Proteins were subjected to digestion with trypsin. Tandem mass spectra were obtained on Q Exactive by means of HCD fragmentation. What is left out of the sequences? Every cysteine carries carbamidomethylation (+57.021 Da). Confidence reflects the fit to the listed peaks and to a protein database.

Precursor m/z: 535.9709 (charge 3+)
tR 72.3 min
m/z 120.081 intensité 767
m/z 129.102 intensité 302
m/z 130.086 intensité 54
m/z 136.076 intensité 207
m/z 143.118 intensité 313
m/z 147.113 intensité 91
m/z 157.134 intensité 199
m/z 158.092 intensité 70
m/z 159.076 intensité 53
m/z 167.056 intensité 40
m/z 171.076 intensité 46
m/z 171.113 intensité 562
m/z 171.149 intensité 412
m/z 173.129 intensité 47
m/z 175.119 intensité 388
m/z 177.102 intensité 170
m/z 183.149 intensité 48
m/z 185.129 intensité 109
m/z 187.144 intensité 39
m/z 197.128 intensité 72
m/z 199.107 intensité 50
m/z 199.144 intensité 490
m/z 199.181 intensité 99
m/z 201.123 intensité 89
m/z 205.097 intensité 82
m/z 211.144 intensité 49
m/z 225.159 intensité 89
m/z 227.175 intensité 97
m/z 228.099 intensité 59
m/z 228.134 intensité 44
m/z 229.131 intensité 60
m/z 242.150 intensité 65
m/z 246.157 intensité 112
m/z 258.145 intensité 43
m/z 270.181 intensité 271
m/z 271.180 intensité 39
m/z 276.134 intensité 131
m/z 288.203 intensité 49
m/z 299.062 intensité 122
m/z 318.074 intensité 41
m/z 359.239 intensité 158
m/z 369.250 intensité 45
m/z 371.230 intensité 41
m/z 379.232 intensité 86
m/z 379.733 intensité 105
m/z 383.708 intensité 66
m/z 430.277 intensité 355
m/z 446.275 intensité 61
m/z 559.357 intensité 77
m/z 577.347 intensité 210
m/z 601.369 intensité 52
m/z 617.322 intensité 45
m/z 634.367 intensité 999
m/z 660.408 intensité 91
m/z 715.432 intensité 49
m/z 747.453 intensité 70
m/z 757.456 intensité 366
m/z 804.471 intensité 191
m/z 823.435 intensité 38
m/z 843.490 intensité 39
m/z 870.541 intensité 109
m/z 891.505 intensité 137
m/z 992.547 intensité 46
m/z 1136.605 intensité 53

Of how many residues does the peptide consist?
The peptide has 17 residues.

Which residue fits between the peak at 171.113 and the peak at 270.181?
The residue matching the gap of 99.068 is valine (V), residue mass 99.068.

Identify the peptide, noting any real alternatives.
VAVVTGSTSGIGFAIAR
Posterior probability: 99%

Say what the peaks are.
175.119 = y(1); 246.157 = y(2); 359.239 = y(3); 430.277 = y(4); 577.347 = y(5); 634.367 = y(6); 747.453 = y(7); 804.471 = y(8); 891.505 = y(9); 992.547 = y(10); 1136.605 = y(12); 171.113 = b(2); 270.181 = b(3); 369.250 = b(4); 158.092 = y(1)-NH3; 229.131 = y(2)-NH3; 143.118 = a(2); 157.134 = int. AI-CO; 159.076 = int. TG; 173.129 = int. VT-CO; 177.102 = int. GF-CO; 185.129 = int. AI; 201.123 = int. VT; 205.097 = int. GF; 228.134 = int. GIG; 258.145 = int. VTG; 276.134 = int. GFA; 371.230 = int. AVVT; 120.081 = immonium F
Likely also present: VVLPTLASLR, 2+, precursor 534.84. Ions: 199.144 = b(2); 288.203 = y(2); 446.275 = y(4); 559.357 = y(5); 660.408 = y(6); 757.456 = y(7); 870.541 = y(8)